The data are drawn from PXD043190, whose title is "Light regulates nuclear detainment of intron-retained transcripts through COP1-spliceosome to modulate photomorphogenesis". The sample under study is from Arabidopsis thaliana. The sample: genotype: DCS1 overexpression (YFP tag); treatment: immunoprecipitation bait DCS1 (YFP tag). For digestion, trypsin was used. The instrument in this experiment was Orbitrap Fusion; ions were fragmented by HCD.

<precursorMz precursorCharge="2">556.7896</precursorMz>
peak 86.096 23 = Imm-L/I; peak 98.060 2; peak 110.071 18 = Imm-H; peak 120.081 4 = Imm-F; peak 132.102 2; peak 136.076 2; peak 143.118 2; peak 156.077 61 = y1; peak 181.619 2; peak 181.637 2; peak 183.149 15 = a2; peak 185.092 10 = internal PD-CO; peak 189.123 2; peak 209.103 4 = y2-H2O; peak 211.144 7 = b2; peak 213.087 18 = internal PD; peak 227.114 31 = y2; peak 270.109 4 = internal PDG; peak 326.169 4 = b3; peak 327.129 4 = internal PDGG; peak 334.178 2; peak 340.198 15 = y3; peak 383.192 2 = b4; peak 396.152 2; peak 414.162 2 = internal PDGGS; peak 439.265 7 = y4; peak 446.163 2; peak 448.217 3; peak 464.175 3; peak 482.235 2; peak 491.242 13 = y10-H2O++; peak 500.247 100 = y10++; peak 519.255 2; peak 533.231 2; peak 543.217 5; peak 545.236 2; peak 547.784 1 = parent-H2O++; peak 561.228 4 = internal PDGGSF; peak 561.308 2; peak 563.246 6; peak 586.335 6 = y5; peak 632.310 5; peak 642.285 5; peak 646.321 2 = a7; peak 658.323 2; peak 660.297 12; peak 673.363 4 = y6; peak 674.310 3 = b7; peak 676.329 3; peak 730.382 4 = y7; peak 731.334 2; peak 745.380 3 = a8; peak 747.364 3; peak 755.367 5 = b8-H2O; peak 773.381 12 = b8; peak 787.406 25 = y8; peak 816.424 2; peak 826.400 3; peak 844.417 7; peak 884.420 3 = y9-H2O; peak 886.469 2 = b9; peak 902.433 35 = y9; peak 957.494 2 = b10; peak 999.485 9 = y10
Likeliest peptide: LPDGGSFVIAH
Estimated confidence: 0.99
Molecular formula: C51H77N13O15; Theoretical neutral mass: 1111.5662 Da; Precursor mass error: -1.4 ppm; Matched intensity: 84%; Neutral mass: 1111.565 Da; Residues the ladder does not order: none